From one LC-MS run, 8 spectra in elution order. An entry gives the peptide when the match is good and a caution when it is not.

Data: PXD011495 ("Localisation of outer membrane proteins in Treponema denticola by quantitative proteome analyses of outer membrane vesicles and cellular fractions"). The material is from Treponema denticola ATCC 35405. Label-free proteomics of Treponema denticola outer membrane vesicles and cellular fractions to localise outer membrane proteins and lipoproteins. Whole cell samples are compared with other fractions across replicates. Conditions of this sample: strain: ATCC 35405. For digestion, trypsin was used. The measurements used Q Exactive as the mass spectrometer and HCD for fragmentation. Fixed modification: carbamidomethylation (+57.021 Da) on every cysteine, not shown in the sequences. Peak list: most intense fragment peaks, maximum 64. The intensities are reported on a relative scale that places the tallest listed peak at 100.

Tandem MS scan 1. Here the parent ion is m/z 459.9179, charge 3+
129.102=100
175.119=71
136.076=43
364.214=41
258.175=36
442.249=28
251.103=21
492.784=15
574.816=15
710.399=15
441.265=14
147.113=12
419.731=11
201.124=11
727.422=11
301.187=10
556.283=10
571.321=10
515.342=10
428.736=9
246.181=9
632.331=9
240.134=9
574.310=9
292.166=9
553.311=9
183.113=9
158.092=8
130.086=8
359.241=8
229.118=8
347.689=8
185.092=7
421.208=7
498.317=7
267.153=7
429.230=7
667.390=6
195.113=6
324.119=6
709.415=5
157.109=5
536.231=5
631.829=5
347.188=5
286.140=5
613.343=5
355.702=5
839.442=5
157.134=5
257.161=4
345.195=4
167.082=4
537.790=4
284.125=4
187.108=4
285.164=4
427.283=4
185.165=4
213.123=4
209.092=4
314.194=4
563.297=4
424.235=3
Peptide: IDYKEPDALRR at M+2, very strong
Share of listed intensity explained: 52% | Source protein: Small ribosomal subunit protein bS18 (rpsR, Q73M34) | Protein positions: 36-46
Assigned peaks: 136.076: Imm-Y | 157.109: y1-H2O | 158.092: y1-NH3 | 175.119: y1 | 201.124: a2 | 229.118: b2 | 258.175: y4++ | 284.125: internal PDA | 292.166: internal YK | 314.194: y2-NH3 | 355.702: y6-NH3++ | 364.214: y6++ | 419.731: y7-H2O++ | 421.208: internal YKE | 427.283: y3-NH3 | 428.736: y7++ | 492.784: y8++ | 498.317: y4-NH3 | 515.342: y4 | 553.311: internal PDALR | 574.310: y9++ | 574.816: y9++ isotope | 613.343: y5-NH3 | 631.829: y10++ | 632.331: y10++ isotope | 709.415: y6-H2O | 710.399: y6-NH3 | 727.422: y6 | 839.442: y7-NH3

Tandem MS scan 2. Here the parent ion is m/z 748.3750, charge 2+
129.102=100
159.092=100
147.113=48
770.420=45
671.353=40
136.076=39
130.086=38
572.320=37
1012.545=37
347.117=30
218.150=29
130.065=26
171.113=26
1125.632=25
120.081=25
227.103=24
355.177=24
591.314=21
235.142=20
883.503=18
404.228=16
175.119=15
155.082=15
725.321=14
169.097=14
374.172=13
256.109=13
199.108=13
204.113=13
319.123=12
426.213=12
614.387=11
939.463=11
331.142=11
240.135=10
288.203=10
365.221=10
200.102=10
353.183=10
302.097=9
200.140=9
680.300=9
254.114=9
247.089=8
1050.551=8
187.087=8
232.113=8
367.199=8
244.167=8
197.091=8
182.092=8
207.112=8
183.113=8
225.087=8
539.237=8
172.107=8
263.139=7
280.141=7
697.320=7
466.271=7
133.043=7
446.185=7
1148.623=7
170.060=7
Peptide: WCVAAHPTPAWAK at M+1, very strong
Share of listed intensity explained: 48% | Source protein: Aminopeptidase (TDE_2337, Q73K83) | Protein positions: 141-153
Assigned peaks: 129.102: y1-H2O | 130.086: y1-NH3 | 133.043: Imm-C(cam) | 147.113: y1 | 159.092: Imm-W | 200.140: y2-H2O | 218.150: y2 | 280.141: internal AAH | 319.123: a2 | 331.142: internal CVA | 347.117: b2 | 355.177: internal PAW | 367.199: internal PTPA | 404.228: y3 | 426.213: internal PAWA | 446.185: b3 | 572.320: y5 | 697.320: a6 | 725.321: b6 | 770.420: y7 | 1148.623: y11

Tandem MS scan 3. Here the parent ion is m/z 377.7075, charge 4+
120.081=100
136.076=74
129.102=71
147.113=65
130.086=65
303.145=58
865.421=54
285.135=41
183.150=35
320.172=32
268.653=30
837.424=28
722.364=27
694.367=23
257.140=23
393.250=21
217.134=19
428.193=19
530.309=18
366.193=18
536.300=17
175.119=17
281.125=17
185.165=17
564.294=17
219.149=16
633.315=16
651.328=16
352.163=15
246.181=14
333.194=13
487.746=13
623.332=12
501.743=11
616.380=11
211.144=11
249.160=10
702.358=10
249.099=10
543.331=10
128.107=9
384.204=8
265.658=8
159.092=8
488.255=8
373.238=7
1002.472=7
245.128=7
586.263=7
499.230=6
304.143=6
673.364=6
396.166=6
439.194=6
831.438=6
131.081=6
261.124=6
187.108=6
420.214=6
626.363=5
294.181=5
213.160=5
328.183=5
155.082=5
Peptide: LYRPFSAE[Methyl]HFVK, strong
Share of listed intensity explained: 44% | Source protein: Pyruvate ferredoxin/flavodoxin oxidoreductase family protein (TDE_0665, Q73PY0) | Protein positions: 306-317
Assigned peaks: 120.081: Imm-F | 129.102: y1-H2O | 130.086: y1-NH3 | 136.076: Imm-Y | 147.113: y1 | 217.134: b3++ | 246.181: y2 | 249.160: a2 | 265.658: b4++ | 328.183: y5-H2O++ | 352.163: internal AE[Methyl]H | 384.204: internal HFV | 393.250: y3 | 428.193: internal E[Methyl]HF | 439.194: internal SAE[Methyl]H | 499.230: internal AE[Methyl]HF | 530.309: b4 | 564.294: internal YRPF | 673.364: y5 | 831.438: y7

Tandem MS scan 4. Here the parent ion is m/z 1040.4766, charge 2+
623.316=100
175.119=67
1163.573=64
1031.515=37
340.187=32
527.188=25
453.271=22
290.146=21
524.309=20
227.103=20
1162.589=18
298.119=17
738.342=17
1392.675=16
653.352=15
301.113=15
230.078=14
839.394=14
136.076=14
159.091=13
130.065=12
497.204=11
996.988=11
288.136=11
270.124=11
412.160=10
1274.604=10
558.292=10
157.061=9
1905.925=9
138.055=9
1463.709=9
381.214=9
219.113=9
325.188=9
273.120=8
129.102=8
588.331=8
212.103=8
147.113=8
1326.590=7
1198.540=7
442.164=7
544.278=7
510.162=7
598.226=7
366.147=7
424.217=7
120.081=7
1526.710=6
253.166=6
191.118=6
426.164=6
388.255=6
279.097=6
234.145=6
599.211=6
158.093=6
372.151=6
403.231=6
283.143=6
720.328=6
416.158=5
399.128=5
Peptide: EWNDAATQPNITN[Deamidated]GYIDR at M+1, strong
Share of listed intensity explained: 56% | Source protein: Oligopeptide/dipeptide ABC transporter, periplasmic peptide-binding protein, putative (TDE_0985, Q73P15) | Protein positions: 326-343
Assigned peaks: 136.076: Imm-Y | 158.093: y1-NH3 | 159.091: Imm-W | 175.119: y1 | 212.103: internal PN | 230.078: internal ND | 273.120: y2-NH3 | 288.136: a2 | 290.146: y2 | 298.119: b2-H2O | 301.113: internal NDA | 325.188: internal PNI | 372.151: internal NDAA | 403.231: y3 | 412.160: b3-H2O | 416.158: internal WND | 527.188: b4-H2O | 598.226: b5-H2O | 599.211: b5-NH3 | 623.316: y5 | 720.328: y6-H2O | 738.342: y6 | 839.394: y7 | 1163.573: y10 | 1274.604: y11-NH3 | 1392.675: y12 | 1463.709: y13

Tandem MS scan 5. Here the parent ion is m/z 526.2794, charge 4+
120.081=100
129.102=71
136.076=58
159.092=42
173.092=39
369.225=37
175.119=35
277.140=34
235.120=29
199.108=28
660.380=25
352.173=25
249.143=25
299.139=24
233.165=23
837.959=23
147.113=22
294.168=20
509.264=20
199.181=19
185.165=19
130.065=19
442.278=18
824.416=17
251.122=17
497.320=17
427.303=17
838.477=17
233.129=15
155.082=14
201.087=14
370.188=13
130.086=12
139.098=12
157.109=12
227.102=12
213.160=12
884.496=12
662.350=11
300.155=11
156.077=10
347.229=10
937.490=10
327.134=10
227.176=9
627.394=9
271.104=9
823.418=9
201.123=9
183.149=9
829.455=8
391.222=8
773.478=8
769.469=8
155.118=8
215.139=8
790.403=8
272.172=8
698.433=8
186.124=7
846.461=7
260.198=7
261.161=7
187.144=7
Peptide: AEPEPIRDISFWYKPPR at M+1, very strong
Share of listed intensity explained: 35% | Source protein: Uncharacterized protein (TDE_0540, Q73QA3) | Protein positions: 192-208
Assigned peaks: 120.081: Imm-F | 136.076: Imm-Y | 157.109: y1-H2O | 159.092: Imm-W | 173.092: a2 | 175.119: y1 | 201.087: b2 | 272.172: y2 | 369.225: y3 | 497.320: y4 | 660.380: y5 | 837.959: y13++ | 846.461: y6

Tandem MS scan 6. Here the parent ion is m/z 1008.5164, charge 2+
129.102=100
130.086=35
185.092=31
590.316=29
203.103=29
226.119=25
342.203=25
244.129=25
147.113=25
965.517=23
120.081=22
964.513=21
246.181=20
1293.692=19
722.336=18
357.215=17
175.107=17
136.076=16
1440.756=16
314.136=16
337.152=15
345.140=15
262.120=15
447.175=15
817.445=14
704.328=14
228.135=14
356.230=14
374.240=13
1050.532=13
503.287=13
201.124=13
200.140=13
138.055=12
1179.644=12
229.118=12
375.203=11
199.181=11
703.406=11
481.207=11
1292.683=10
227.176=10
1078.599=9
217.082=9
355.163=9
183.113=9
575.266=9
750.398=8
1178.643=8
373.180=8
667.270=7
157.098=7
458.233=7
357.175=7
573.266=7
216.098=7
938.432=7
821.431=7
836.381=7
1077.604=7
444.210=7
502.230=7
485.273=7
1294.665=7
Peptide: TTEDKFNTIFNLSEQVK at M+2, very strong
Share of listed intensity explained: 75% | Source protein: Methyl-accepting chemotaxis protein (TDE_1009, Q73NZ1) | Protein positions: 575-591
Assigned peaks: 120.081: Imm-F | 129.102: y1-H2O | 130.086: y1-NH3 | 147.113: y1 | 175.107: a2 | 183.113: internal LS-H2O | 185.092: b2-H2O | 200.140: internal NL-CO | 201.124: internal LS | 203.103: b2 | 216.098: internal NT | 217.082: internal SE | 228.135: internal NL | 244.129: internal DK | 246.181: y2 | 262.120: internal FN | 314.136: b3-H2O | 345.140: internal SEQ | 356.230: y3-H2O | 357.175: internal EQV | 357.215: y3-NH3 | 374.240: y3 | 375.203: internal IFN | 444.210: internal NLSE | 447.175: b4 | 485.273: y4-H2O | 503.287: y4 | 575.266: b5 | 590.316: y5 | 703.406: y6 | 704.328: b6-H2O | 722.336: b6 | 817.445: y7 | 836.381: b7 | 964.513: y8 | 965.517: y8 isotope | 1077.604: y9 | 1078.599: y9 isotope | 1178.643: y10 | 1179.644: y10 isotope | 1292.683: y11 | 1293.692: y11 isotope

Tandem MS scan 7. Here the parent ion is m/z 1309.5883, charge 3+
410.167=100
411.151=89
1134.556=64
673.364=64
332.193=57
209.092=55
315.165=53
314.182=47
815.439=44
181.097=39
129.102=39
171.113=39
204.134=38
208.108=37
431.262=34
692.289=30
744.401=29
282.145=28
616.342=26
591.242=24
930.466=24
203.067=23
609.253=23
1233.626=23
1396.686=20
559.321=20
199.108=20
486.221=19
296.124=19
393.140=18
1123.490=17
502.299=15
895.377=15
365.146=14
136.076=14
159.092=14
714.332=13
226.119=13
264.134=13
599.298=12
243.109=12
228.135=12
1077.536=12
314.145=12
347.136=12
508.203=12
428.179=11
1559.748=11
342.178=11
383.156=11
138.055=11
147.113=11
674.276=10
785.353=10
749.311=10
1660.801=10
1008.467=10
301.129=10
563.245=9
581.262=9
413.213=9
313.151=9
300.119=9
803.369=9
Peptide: QPSDPTTGEIDMTSM[Oxidation]NWNDKTYYVGFDAAGGGAVQGK at M+2, weak; alternatively QPSDPTTGEIDM[Oxidation]TSMNWNDKTYYVGFDAAGGGAVQGK at M+2, very weak; alternatively QPSDPTTGEIDMTSMNW[Oxidation]NDKTYYVGFDAAGGGAVQGK at M+2, very weak
Source protein: Galactose/glucose-binding lipoprotein (mglB, Q73KK1) | Protein positions: 46-82
Assigned peaks for the first candidate: 129.102: y1-H2O | 136.076: Imm-Y | 147.113: y1 | 159.092: Imm-W | 171.113: internal AV | 181.097: internal PT-H2O | 199.108: internal PT | 203.067: internal SD | 204.134: y2 | 208.108: b2-H2O | 209.092: b2-NH3 | 226.119: b2 | 228.135: internal VQ | 243.109: internal AGGG | 296.124: b3-NH3 | 300.119: internal PSD | 301.129: internal NW | 313.151: b3 | 314.182: y3-H2O | 315.165: y3-NH3 | 332.193: y3 | 410.167: b4-H2O | 411.151: b4-NH3 | 428.179: b4 | 431.262: y4 | 486.221: internal PTTGE | 502.299: y5 | 508.203: b5-NH3 | 559.321: y6 | 609.253: b6-NH3 | 616.342: y7 | 673.364: y8 | 744.401: y9 | 815.439: y10 | 895.377: b9-H2O | 930.466: y11 | 1008.467: b10-H2O | 1077.536: y12 | 1123.490: b11-H2O | 1134.556: y13 | 1233.626: y14 | 1396.686: y15 | 1559.748: y16 | 1660.801: y17

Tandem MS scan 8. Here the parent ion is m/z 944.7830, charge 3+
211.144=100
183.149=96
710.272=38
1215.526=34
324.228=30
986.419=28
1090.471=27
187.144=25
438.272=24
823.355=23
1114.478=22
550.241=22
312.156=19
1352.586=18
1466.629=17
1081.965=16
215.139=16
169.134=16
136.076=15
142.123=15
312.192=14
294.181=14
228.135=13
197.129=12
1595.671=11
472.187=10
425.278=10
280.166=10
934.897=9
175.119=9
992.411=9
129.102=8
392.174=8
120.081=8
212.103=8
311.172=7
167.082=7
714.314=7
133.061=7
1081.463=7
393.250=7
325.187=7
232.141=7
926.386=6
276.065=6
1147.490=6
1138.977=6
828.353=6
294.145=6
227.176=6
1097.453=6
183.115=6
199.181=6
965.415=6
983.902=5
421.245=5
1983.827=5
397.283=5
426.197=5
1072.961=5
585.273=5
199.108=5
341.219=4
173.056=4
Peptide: ITPLLNPVDCLENHTQYICGTCGR at M+1, very strong
Share of listed intensity explained: 87% | Source protein: Uncharacterized protein (TDE_2416, Q73JK2) | Protein positions: 12-35
Assigned peaks: 136.076: Imm-Y | 175.119: y1 | 183.149: internal PL-CO | 187.144: a2 | 197.129: b2-H2O | 199.108: internal TP | 199.181: internal LL-CO | 211.144: internal PL | 212.103: internal NP | 215.139: b2 | 227.176: internal LL | 228.135: internal LN | 232.141: y2 | 276.065: internal DC | 294.181: b3-H2O | 311.172: internal NPV | 312.156: internal PVD | 312.192: b3 | 324.228: internal PLL | 325.187: internal LNP | 341.219: internal LLN | 392.174: y3 | 397.283: a4 | 425.278: b4 | 426.197: internal NPVD | 438.272: internal PLLN | 472.187: internal PVDC | 550.241: y5 | 585.273: internal PVDCL | 710.272: y6 | 714.314: internal PVDCLE | 823.355: y7 | 926.386: y15-NH3++ | 934.897: y15++ | 983.902: y16-NH3++ | 986.419: y8 | 992.411: y16++ | 1081.463: y18-H2O++ | 1081.965: y18-NH3++ | 1090.471: y18++ | 1097.453: y9-NH3 | 1114.478: y9 | 1138.977: y19-NH3++ | 1147.490: y19++ | 1215.526: y10 | 1352.586: y11 | 1466.629: y12 | 1595.671: y13 | 1983.827: y16